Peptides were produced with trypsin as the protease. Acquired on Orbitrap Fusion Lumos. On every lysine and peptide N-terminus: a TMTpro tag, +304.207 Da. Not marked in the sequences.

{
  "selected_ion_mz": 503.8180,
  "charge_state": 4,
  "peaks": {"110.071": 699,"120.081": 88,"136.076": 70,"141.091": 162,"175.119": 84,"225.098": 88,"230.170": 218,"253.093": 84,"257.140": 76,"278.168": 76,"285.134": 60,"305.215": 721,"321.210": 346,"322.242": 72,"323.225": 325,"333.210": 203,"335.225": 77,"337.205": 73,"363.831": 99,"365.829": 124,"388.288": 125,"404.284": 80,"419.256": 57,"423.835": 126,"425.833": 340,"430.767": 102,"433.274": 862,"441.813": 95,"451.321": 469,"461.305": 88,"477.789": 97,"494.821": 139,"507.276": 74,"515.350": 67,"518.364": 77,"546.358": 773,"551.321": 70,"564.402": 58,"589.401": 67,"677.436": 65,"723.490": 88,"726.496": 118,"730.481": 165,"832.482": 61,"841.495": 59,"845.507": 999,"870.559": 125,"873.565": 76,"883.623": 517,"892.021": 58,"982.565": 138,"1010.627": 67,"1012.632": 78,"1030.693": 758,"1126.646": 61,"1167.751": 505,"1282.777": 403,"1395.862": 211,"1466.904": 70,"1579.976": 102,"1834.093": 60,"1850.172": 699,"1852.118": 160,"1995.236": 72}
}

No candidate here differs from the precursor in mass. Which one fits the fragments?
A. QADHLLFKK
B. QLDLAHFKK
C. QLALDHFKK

The answer is C, QLALDHFKK. Looking at matched b and y ions, we get 6 for A, 10 for B and 13 for C.

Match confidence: very high, 99%
Peak annotations:
- 110.071: imm H
- 120.081: imm F
- 225.098: int DH-CO
- 253.093: int DH
- 257.140: int HF-CO
- 285.134: int HF
- 305.215: cleaved tag
- 433.274: b1
- 451.321: y1
- 518.364: a2
- 546.358: b2
- 589.401: a3
- 730.481: b4
- 845.507: b5
- 883.623: y2
- 982.565: b6
- 1030.693: y3
- 1167.751: y4
- 1282.777: y5
- 1395.862: y6
- 1466.904: y7
- 1579.976: y8